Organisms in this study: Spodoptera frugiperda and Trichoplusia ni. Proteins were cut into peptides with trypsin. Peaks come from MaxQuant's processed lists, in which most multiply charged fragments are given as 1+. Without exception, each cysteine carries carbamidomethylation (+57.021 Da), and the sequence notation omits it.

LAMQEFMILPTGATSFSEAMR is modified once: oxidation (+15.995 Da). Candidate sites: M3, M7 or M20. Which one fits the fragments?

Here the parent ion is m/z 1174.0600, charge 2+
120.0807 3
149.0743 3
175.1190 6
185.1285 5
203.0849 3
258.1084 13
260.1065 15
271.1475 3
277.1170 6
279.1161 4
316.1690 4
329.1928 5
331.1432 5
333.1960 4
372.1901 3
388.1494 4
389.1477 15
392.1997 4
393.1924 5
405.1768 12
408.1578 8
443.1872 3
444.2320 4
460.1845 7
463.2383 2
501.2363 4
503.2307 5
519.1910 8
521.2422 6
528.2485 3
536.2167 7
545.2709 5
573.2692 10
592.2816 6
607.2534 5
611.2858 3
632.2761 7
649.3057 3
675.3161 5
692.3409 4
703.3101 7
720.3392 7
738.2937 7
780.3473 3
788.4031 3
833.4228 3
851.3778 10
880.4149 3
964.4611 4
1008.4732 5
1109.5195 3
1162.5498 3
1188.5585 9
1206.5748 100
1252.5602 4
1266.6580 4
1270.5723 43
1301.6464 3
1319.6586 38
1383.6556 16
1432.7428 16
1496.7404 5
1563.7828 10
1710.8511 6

The ion evidence from b7 at 851.3778, y12 at 1270.5723 and y13 at 1383.6556 matches a modified M20 and not a modification on M7. Checked against b7 at 851.3778, y12 at 1270.5723 and y13 at 1383.6556: M20 fits, no fit for M3. The modified site is M20, giving LAMQEFMILPTGATSFSEAM(ox)R.

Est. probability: 99%
Peak annotations: 175.1190 [y1 +R] | 393.1924 [y3 +AM(ox)] | 1270.5723 [y12] | 1383.6556 [y13 +L] | 1496.7404 [y14 +I] | 185.1285 [b2 +LA] | 316.1690 [b3 +M] | 444.2320 [b4 +Q] | 573.2692 [b5 +E] | 720.3392 [b6 +F] | 851.3778 [b7 +M] | 964.4611 [b8 +I] | 329.1928 [y3-CH4SO] | 545.2709 [y5-CH4SO] | 880.4149 [y8-CH4SO] | 1008.4732 [y10-CH4SO] | 1109.5195 [y11-CH4SO] | 1206.5748 [y12-CH4SO] | 1252.5602 [y12-H2O] | 1319.6586 [y13-CH4SO] | 1432.7428 [y14-CH4SO] | 1563.7828 [y15-CH4SO] | 1710.8511 [y16-CH4SO] | 703.3101 [b6-NH3] | 692.3409 [a6] | 331.1432 [int. AMQ] | 389.1477 [int. MQE] | 392.1997 [int. FMI] | 405.1768 [int. QEF] | 408.1578 [int. EFM] | 460.1845 [int. AMQE] | 521.2422 [int. EFMI] | 536.2167 [int. MQEF] | 120.0807 [Imm-F]